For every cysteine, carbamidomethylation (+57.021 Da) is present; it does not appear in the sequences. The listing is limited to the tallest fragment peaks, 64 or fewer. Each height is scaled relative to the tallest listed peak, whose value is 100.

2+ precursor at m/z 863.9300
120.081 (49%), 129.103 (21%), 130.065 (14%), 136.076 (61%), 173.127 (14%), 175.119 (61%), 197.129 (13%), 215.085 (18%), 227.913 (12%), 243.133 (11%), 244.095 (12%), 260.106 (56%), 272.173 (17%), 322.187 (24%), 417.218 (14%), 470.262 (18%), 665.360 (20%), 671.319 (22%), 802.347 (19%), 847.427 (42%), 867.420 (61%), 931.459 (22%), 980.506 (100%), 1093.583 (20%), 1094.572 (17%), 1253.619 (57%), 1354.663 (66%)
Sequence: GAMLTCILSDTLEFR
Reliability: 99%
Molecular formula: C74H123N19O24S2
Calculated monoisotopic mass: 1725.8430 Da
Mass error: +1.4 ppm
Explained intensity: 63%
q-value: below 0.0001
From protein: inorganic diphosphatase (Pden_3659, A1B882)
Residues: 140-154
Organism: Paracoccus denitrificans
Labelled peaks: {"F immonium": 120.081, "y1+": 175.119, "int LE": 243.133, "b3+": 260.106, "y2+": 322.187, "int AMLT": 417.218, "y5+": 665.360, "y7+": 867.420, "y8+": 980.506, "y9+": 1093.583, "y10+": 1253.619, "y11+": 1354.663}

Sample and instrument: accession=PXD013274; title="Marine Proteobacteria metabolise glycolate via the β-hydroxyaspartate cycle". The specimen is from Paracoccus denitrificans PD1222. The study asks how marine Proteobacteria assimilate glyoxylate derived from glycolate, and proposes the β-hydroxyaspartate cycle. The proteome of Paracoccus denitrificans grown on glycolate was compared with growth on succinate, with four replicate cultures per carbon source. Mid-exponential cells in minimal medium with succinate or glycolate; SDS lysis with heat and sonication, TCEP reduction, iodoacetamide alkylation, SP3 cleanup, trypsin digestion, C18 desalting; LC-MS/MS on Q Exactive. The sample: strain: PD1222; material: cells; time: mid-exponential phase; extract: SDS lysate, tryptic peptides (SP3). The enzyme used for digestion was trypsin. Run on Q Exactive.